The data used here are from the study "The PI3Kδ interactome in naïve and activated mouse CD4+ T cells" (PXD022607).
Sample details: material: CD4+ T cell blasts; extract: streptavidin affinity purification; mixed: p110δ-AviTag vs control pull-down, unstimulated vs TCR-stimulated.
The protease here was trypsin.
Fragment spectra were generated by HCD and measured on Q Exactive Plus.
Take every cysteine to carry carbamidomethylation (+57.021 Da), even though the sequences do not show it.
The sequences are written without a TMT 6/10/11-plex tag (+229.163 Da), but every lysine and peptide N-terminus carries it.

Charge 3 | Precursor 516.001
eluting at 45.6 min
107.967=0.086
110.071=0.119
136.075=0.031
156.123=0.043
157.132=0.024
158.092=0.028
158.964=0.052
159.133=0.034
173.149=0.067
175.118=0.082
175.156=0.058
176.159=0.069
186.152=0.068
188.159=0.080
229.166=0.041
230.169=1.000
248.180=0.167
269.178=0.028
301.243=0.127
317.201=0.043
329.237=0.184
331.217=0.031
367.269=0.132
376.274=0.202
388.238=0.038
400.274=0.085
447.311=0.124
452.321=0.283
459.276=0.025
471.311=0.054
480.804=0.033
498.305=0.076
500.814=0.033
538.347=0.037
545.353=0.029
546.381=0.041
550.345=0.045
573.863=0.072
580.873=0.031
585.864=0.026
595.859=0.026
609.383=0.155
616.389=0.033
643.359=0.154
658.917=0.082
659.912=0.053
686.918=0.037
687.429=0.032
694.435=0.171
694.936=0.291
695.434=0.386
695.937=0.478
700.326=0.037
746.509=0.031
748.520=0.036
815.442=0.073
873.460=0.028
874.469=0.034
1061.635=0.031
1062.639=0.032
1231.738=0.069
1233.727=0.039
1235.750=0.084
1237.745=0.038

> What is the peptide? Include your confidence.
VAAGDKVAK (confidence 99%)

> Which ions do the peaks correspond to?
376.27 y1 +K
447.31 y2 +A
546.38 y3 +V
452.32 y4^2 +K
538.35 y6^2 +GD
573.86 y7^2 +A
609.38 y8^2 +A
329.24 b1 +V
400.27 b2 +A
471.31 b3 +A
643.36 b5 +GD
500.81 b6^2 +K
550.35 b7^2 +V
585.86 b8^2 +A
301.24 a1
230.17 cleaved tag

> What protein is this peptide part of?
Pyruvate carboxylase, mitochondrial (Pc, Q05920), residues 1125 to 1133 (not unique: other genes encoding it, 1).

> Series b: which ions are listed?
b1, b2, b3, b5, b6, b7 and b8.

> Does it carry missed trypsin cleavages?
1, on the C-terminal side of K6.

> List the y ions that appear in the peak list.
y1, y2, y3, y4, y6, y7 and y8.